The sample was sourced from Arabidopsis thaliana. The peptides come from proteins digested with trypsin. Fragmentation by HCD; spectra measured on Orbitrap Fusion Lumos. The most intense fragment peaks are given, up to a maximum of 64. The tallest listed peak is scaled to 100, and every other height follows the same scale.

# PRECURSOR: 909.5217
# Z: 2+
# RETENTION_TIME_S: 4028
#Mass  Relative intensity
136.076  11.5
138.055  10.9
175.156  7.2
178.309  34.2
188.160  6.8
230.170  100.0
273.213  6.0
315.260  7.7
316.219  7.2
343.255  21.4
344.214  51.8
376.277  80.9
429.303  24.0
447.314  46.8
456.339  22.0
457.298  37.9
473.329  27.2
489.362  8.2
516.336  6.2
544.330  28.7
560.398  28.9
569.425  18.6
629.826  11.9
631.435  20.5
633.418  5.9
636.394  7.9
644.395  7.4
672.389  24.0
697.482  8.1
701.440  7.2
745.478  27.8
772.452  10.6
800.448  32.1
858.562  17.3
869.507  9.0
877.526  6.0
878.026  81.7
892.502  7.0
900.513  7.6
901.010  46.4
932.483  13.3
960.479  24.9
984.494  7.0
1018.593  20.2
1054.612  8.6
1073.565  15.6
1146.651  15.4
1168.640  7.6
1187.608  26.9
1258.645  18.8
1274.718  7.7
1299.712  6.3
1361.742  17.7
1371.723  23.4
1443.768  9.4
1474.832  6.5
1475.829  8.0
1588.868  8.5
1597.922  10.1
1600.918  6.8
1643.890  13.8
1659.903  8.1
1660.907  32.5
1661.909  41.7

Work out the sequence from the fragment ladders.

Neutral precursor mass: 1817.029 Da, from m/z 909.5217 at charge 2+.

y ladder, read from the C-terminal end, beginning with water plus a proton (19.018):
y1 376.277: +357.259 = K(+229.16)
y2 447.314: +71.037 = A
y3 560.398: +113.084 = L/I
y4 631.435: +71.037 = A
y5 745.478: +114.043 = N
y6 858.562: +113.084 = L/I
y7 1018.593: +160.031 = C(+57.02)
y8 1146.651: +128.058 = Q
y9 1274.718: +128.067 = Q
y10 1361.742: +87.024 = S
y11 1474.832: +113.090 = L/I
Mass difference, last y ion to MH+: 343.20 = N with the terminal +229.16

b series, read from the N-terminus, starting from a proton (1.007):
b1 344.214: +343.207 = N with the terminal +229.16
b2 457.298: +113.084 = L/I
b3 544.330: +87.032 = S
b4 672.389: +128.059 = Q
b5 800.448: +128.059 = Q
b6 960.479: +160.031 = C(+57.02)
b7 1073.565: +113.086 = L/I
b8 1187.608: +114.043 = N
b9 1258.645: +71.037 = A
b10 1371.723: +113.078 = L/I
Gap from the last b ion to MH+ - H2O: 428.30 = a gap (could be A + K(+229.16), in either order)

Peptide matched to the spectrum: [TMT6plex]-NLSQQC[Carbamidomethyl]LNALAK[TMT6plex], computed mass 1817.023 Da. Telling L from I takes more than these masses.

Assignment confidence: near certain, 99%
Peaks accounted for:
230.17,intact tag
376.28,y1
344.21,b1
447.31,y2
901.01,precursor-NH3(2+)
457.30,b2
800.45,b5
560.40,y3
544.33,b3
745.48,y5
1187.61,b8
960.48,b6
672.39,b4
429.30,a2
1371.72,b10
631.44,y4
1018.59,y7
1258.65,b9
1361.74,y10
858.56,y6
1073.57,b7
1146.65,y8
932.48,a6
772.45,a5
1475.83,y11 isotope
1274.72,y9
900.51,precursor-H2O(2+)
644.40,a4
316.22,a1
1474.83,y11
516.34,a3